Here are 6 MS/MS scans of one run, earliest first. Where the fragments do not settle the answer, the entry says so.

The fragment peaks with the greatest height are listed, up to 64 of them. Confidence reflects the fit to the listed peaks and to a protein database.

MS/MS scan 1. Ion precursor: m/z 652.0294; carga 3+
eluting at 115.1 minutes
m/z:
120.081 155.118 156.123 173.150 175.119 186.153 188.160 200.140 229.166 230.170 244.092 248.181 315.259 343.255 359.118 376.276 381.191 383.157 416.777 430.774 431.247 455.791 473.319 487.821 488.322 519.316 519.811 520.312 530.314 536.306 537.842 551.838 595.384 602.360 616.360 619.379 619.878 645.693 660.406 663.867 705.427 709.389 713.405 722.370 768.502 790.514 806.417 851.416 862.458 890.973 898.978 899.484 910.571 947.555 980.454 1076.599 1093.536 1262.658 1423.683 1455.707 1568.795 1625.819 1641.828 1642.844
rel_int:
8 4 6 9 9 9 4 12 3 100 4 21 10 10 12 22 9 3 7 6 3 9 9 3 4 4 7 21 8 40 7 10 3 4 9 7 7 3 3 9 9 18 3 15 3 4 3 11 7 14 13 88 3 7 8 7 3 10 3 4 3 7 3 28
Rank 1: [TMT6plex]-LC[Carbamidomethyl]K[TMT6plex]IEEADC[Carbamidomethyl]K[TMT6plex] at M+1 [99%]
Bond coverage: 7 of 9
Protein: Complement component C6 (C6, P13671)
Residues: 132-141
Species: Homo sapiens
Neutral mass: 1953.066 Da (M+1 peak)
Assigned peaks: [(230.170, "whole tag"), (315.259, "a1"), (343.255, "b1"), (376.276, "y1"), (430.774, "b3(2+)"), (536.306, "y2"), (551.838, "b5(2+)"), (616.360, "b6(2+)"), (645.693, "precursor-H2O(3+)"), (709.389, "b8(2+)"), (722.370, "y4"), (851.416, "y5"), (980.454, "y6"), (1093.536, "y7")]

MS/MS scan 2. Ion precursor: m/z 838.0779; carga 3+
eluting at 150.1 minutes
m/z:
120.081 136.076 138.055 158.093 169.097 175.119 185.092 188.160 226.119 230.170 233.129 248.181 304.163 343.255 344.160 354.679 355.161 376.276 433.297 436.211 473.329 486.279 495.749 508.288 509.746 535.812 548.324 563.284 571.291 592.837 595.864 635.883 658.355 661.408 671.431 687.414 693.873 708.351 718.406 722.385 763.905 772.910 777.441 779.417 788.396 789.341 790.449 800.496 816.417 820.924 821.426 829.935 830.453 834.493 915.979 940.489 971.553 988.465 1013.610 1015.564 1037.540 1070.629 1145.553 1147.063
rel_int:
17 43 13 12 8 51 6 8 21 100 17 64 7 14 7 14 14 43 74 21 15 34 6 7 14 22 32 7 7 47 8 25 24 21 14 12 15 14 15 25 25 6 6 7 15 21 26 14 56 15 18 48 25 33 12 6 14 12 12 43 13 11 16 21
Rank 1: [TMT6plex]-SN[Deamidated]C[Carbamidomethyl]M[Oxidation]DC[Carbamidomethyl]LDRTNVIQSLLAR [40%] or [TMT6plex]-SNC[Carbamidomethyl]M[Oxidation]DC[Carbamidomethyl]LDRTNVIQSLLAR at M+1 [15%] or other [45%]
Deamidation and a 13C precursor both add about 1 Da.
Neutral mass: 2511.212 Da
Assigned peaks (top candidate): [(158.093, "y1-NH3"), (175.119, "y1"), (230.170, "whole tag"), (635.883, "y11(2+)"), (687.414, "y6"), (800.496, "y7"), (1013.610, "y9")]

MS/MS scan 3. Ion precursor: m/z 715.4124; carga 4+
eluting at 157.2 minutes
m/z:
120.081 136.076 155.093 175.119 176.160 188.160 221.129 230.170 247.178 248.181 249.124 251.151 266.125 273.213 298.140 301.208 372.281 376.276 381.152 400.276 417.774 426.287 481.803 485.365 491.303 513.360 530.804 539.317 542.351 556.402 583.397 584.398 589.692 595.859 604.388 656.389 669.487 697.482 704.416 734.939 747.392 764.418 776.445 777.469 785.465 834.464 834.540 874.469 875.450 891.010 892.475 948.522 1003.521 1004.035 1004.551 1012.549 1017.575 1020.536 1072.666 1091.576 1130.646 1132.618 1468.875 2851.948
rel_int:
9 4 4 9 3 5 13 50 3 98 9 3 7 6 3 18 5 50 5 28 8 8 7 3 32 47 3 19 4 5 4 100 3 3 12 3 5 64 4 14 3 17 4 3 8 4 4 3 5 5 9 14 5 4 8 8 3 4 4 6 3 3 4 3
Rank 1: [TMT6plex]-AVLALHQDLFSLAQQC[Carbamidomethyl]IDK[TMT6plex]AR at M+3 [90%]
Bond coverage: 10 of 20
Protein: Serine/threonine-protein kinase mTOR (MTOR, P42345)
Residues: 1548-1568
Species: Homo sapiens
Neutral mass: 2857.620 Da (M+3 peak)
Assigned peaks: [(120.081, "immonium F"), (175.119, "y1"), (230.170, "whole tag"), (251.151, "internal-LH"), (266.125, "internal-HQ"), (273.213, "a1"), (301.208, "b1"), (372.281, "a2"), (381.152, "internal-HQD"), (400.276, "b2"), (417.774, "b6(2+)"), (481.803, "b7(2+)"), (485.365, "a3"), (513.360, "b3"), (530.804, "b8-NH3(2+)"), (539.317, "b8(2+)"), (556.402, "a4"), (584.398, "b4"), (595.859, "b9(2+)"), (669.487, "a5"), (697.482, "b5"), (834.540, "b6"), (1004.035, "b16-H2O(2+)")]

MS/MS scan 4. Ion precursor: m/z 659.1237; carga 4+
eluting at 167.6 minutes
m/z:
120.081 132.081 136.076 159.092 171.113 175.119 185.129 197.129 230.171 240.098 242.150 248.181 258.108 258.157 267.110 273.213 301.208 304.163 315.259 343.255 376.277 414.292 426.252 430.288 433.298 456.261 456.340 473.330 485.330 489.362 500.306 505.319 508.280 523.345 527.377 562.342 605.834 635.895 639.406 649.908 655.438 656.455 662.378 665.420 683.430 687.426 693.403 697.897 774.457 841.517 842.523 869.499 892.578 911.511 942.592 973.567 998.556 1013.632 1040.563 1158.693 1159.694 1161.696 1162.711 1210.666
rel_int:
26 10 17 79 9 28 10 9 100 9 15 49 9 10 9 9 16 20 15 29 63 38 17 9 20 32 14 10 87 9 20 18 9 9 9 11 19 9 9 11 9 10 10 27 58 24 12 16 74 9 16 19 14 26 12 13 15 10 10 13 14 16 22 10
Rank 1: [TMT6plex]-ALAPTWEQLALGLEHSE[Dehydrated]TVK[TMT6plex] [60%] or [TMT6plex]-ALAPTWEQLALGLEHSET[Dehydrated]VK[TMT6plex] [20%] or [TMT6plex]-ALAPTWEQLALGLEHS[Dehydrated]ETVK[TMT6plex] [10%]
Localization is not certain.
Protein: Thioredoxin domain-containing protein 5 (TXNDC5, Q8NBS9)
Residues: 222-241
Species: Homo sapiens
Neutral mass: 2632.466 Da
Assigned peaks (top candidate): [(159.092, "immonium W"), (171.113, "internal-LG"), (185.129, "internal-LA"), (230.171, "whole tag"), (240.098, "internal-EQ-H2O"), (242.150, "internal-QL"), (258.108, "internal-EQ"), (267.110, "internal-EH"), (273.213, "a1"), (301.208, "b1"), (376.277, "y1"), (414.292, "b2"), (456.261, "y6(2+)"), (485.330, "b3"), (605.834, "y9(2+)"), (655.438, "a5"), (662.378, "y10(2+)"), (665.420, "b5-H2O"), (683.430, "b5"), (687.426, "y4"), (697.897, "y11(2+)"), (774.457, "y5"), (911.511, "y6"), (998.556, "b7"), (1040.563, "y7"), (1210.666, "y9")]

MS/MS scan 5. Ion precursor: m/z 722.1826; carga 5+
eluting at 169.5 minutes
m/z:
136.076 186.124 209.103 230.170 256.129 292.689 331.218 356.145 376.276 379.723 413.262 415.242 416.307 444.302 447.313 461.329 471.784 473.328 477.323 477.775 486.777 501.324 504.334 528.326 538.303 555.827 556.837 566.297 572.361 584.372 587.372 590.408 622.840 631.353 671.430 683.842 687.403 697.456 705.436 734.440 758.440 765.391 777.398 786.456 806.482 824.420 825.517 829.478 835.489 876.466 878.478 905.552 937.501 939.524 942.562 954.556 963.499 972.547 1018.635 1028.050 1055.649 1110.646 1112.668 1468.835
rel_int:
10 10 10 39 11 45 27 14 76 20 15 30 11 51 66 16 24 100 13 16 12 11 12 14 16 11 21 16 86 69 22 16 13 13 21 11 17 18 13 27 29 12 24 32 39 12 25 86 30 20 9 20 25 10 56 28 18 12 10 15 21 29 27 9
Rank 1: [TMT6plex]-TIQVDNTDAEGRLILADALC[Carbamidomethyl]YAHTFNPK[TMT6plex] at M+2 [99%]
Bond coverage: 15 of 27
Protein: Cytosol aminopeptidase (LAP3, P28838)
Residues: 357-384
Species: Homo sapiens
Neutral mass: 3605.877 Da (M+2 peak)
Assigned peaks: [(136.076, "immonium Y"), (230.170, "whole tag"), (331.218, "b1"), (376.276, "y1"), (416.307, "a2"), (444.302, "b2"), (473.328, "y2"), (477.775, "y6-H2O(2+)"), (486.777, "y6(2+)"), (572.361, "b3"), (587.372, "y3"), (671.430, "b4"), (683.842, "y9(2+)"), (734.440, "y4"), (765.391, "b12(2+)"), (786.456, "b5"), (835.489, "y5"), (878.478, "b14(2+)"), (972.547, "y6"), (1028.050, "b17(2+)")]

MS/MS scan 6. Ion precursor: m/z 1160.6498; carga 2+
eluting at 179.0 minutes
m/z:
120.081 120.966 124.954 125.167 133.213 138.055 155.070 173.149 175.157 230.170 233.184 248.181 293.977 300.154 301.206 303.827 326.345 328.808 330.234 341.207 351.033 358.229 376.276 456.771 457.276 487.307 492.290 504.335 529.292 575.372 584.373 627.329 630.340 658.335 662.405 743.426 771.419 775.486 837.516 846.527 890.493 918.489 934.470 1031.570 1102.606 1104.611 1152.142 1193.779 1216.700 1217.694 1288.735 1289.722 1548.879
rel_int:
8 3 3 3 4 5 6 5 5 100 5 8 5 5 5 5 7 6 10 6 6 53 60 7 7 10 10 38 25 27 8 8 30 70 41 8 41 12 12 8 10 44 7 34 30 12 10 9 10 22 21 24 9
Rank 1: [TMT6plex]-QGNEIFLALEEAISAQK[TMT6plex] at M+1 [99%]
Bond coverage: 14 of 16
Protein: Docking protein 2 (DOK2, O60496)
Residues: 230-246
Species: Homo sapiens
Neutral mass: 2319.285 Da (M+1 peak)
Assigned peaks: [(120.081, "immonium F"), (230.170, "whole tag"), (330.234, "a1"), (358.229, "b1"), (376.276, "y1"), (487.307, "y2-NH3"), (504.335, "y2"), (529.292, "b3"), (575.372, "y3"), (630.340, "a4"), (658.335, "b4"), (662.405, "y4"), (743.426, "a5"), (771.419, "b5"), (775.486, "y5"), (846.527, "y6"), (890.493, "a6"), (918.489, "b6"), (1031.570, "b7"), (1102.606, "b8"), (1104.611, "y8"), (1217.694, "y9"), (1288.735, "y10"), (1548.879, "y12")]

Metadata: The biological source of the sample is Homo sapiens. Recorded for this sample: material: lung tissue; clinical group: never-smoker lung adenocarcinoma without EGFR or ALK alteration; extract: tryptic peptides, high-pH reversed-phase fraction, global proteome; fraction: 3. The digesting enzyme was trypsin. Acquisition: HCD on Q Exactive.